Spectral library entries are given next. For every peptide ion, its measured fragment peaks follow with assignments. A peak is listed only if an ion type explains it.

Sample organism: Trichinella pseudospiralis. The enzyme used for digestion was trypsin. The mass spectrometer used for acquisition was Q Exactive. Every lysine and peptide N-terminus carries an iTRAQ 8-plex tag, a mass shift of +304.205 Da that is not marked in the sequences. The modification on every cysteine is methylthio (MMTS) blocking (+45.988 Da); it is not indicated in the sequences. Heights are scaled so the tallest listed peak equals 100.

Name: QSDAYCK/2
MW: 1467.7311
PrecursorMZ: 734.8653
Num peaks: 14
136.075 27 imm(Y)
305.206 37 cleaved tag
405.272 8 a1
433.265 100 b1
451.312 26 y1
520.299 9 b2
600.308 31 y2
635.324 74 b3
706.358 40 b4
763.365 11 y3
834.408 21 y4
841.425 22 a5
869.420 13 b5
1036.450 27 y6
Estimated confidence: fairly confident

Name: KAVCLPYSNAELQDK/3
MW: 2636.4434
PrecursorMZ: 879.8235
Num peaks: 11
136.075 42 imm(Y)
305.208 54 cleaved tag
369.252 22 b1^2+
404.775 40 b2^2+
451.314 100 y1
454.309 51 b3^2+
528.809 58 b4^2+
566.335 29 y2
585.345 64 b5^2+
694.393 23 y3
1169.674 22 b5
Estimated confidence: confident

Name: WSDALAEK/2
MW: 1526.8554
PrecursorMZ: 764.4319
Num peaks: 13
305.208 56 cleaved tag
451.315 100 y1
463.293 21 a1
491.285 85 b1
580.357 23 y2
651.391 42 y3
693.345 80 b3
835.509 23 y5
849.472 16 a5
877.463 51 b5
948.505 23 b6
1037.573 20 y7
1077.547 44 b7
Estimated confidence: confident